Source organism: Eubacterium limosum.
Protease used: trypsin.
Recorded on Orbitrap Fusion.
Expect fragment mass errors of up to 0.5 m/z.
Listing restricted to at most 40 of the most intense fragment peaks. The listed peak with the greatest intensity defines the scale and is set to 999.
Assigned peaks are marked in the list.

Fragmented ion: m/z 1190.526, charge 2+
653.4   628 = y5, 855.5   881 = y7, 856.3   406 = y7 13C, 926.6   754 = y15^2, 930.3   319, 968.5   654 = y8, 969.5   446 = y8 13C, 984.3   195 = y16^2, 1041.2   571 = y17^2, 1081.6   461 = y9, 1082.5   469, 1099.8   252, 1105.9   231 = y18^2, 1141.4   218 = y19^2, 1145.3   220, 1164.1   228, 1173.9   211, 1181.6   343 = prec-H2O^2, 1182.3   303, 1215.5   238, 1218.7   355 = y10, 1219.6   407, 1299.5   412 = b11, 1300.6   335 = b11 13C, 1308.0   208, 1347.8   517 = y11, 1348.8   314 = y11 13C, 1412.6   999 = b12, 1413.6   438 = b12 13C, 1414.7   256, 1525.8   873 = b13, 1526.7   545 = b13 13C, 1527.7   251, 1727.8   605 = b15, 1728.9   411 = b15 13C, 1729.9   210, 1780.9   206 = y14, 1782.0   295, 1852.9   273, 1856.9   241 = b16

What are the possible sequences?
VAENDAC(+57.02)C(+57.02)IEHIISDETFEK (0.99)

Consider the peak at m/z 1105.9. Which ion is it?
The peak at m/z 1105.9 belongs to y18^2, i.e. the last 18 residues (ENDACCIEHIISDETFEK), charge 2+.

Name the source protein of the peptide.
Metal-dependent transcriptional regulator (PTZ04_00940, A0ABT5UIU7), residues 100 to 119; the same sequence is also encoded elsewhere (other genes: 1).

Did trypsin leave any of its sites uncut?
None present.